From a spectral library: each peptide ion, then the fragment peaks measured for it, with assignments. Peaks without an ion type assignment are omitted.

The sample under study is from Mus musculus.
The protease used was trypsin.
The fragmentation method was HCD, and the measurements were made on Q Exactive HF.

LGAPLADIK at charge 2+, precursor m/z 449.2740
"129.102","188"[y1-H2O]  "130.086","74"[y1-NH3]  "141.102","49"[int. AP-CO]
"143.118","203"[a2]  "147.113","168"[y1]  "169.097","58"[int. AP]
"171.113","1000"[b2]  "183.149","119"[int. PL-CO]  "211.144","112"[int. PL]
"242.150","155"[b3]  "242.186","41"[y2-H2O]  "260.197","411"[y2]
"282.181","76"[int. APL]  "300.155","43"[int. LAD]  "328.703","280"[y6^2]
"364.221","41"[y7^2]  "375.223","70"[y3]  "397.208","544"[int. PLAD]
"446.261","157"[y4]  "510.293","101"[int. PLADI]  "559.346","134"[y5]
"656.398","705"[y6]  "727.434","114"[y7]  "784.457","443"[y8]
Conf.: very strong, 99%

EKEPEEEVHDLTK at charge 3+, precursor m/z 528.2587
"102.055","190"[a1]  "110.072","217"[H immonium]  "129.102","1000"[y1-H2O]
"130.086","266"[y1-NH3]  "147.113","421"[y1]  "240.134","411"[b2-H2O]
"248.160","84"[y2]  "258.145","118"[b2]  "307.169","67"[y5^2]
"369.177","217"[b3-H2O]  "387.188","122"[b3]  "476.272","107"[y4]
"477.233","77"[y8-NH3^2]  "485.188","74"[int. EPEE]  "522.256","103"[parent-H2O^3]
"522.590","142"[parent-H2O^3 iso1]  "598.794","336"[y10^2]  "613.331","186"[y5]
"654.310","177"[y11-H2O^2]  "712.401","89"[y6]  "841.443","73"[y7]
"970.484","111"[y8]
Conf.: very strong, 99%